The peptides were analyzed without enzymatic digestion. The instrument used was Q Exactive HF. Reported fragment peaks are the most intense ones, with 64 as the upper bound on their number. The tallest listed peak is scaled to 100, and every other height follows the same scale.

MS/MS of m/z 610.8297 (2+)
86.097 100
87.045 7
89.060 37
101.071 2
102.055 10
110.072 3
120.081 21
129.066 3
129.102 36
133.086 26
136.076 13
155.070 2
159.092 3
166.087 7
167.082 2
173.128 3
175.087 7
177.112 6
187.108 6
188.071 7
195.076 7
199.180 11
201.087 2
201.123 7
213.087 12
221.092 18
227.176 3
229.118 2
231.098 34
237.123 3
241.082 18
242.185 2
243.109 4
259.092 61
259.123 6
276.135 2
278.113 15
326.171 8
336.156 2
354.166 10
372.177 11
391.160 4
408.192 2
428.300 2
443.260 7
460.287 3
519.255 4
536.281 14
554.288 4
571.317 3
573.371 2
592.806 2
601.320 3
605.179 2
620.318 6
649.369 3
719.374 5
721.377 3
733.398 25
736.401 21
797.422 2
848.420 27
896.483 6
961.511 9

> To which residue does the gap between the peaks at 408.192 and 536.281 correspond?
A difference of 128.089 is observed; it matches lysine (K), residue mass 128.095.

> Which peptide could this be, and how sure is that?
* EEIISLKNQF, confident

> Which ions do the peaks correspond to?
y1 166.087 | y3 408.192 | y4 536.281 | y5 649.369 | y6 736.401 | b2 259.092 | b3 372.177 | y2-H2O 276.135 | y3-NH3 391.160 | y4-NH3 519.255 | y6-NH3 719.374 | b2-H2O 241.082 | b3-H2O 354.166 | b5-H2O 554.288 | a1 102.055 | a2 231.098 | int(IS-CO) 173.128 | int(II-CO) 199.180 | int(IS) 201.123 | int(II) 227.176 | int(LK) 242.185 | int(NQ) 243.109 | int(SLKN) 443.260 | Imm-L/I 86.097 | Imm-Q 101.071 | Imm-F 120.081

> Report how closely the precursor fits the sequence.
The deviation from the calculated m/z of 610.8297 is 0.0 ppm.

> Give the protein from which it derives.
Desmoplakin (DSP, P15924), residues 1357 to 1366.